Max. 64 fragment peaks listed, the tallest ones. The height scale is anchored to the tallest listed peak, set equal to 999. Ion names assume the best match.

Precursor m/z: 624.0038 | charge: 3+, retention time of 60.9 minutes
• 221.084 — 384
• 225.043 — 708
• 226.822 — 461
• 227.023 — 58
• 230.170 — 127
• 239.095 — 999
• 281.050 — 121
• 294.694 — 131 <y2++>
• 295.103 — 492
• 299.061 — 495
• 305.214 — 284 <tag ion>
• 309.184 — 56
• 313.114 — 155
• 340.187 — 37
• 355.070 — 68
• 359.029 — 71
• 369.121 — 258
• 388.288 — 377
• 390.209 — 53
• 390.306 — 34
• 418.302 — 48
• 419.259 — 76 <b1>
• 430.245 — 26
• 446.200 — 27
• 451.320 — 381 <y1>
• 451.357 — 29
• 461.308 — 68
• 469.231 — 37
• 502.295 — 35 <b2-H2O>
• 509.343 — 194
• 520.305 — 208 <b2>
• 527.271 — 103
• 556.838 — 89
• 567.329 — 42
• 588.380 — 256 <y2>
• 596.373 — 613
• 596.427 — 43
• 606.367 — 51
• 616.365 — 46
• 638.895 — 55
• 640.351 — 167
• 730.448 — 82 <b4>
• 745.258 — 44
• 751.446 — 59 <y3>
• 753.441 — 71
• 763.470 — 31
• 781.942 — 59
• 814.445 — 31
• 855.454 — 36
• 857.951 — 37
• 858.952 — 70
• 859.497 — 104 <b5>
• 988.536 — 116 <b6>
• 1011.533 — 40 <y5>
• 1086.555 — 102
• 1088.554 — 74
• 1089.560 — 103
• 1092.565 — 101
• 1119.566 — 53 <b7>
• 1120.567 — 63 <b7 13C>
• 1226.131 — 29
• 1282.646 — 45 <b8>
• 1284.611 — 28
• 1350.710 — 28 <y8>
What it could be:
1) (tmtpro)-NTPLEEMYHK(tmtpro) - 99%
Calculated monoisotopic mass: 1868.9952 Da; Precursor error: -3.0 ppm; Matched intensity: 21%; From protein: Putative Fe-S oxidoreductase (Bd1985, Q6MLM2); Order not fixed by the main ion series: P3-L4

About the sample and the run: The analysed material came from Bdellovibrio bacteriovorus HD100. Sample details: strain: HD100 and K-12 MG1655; material: cell pellet; genotype: wild type; medium: Ca/HEPES buffer. Cleaved with trypsin. The instrument was Orbitrap Fusion Lumos.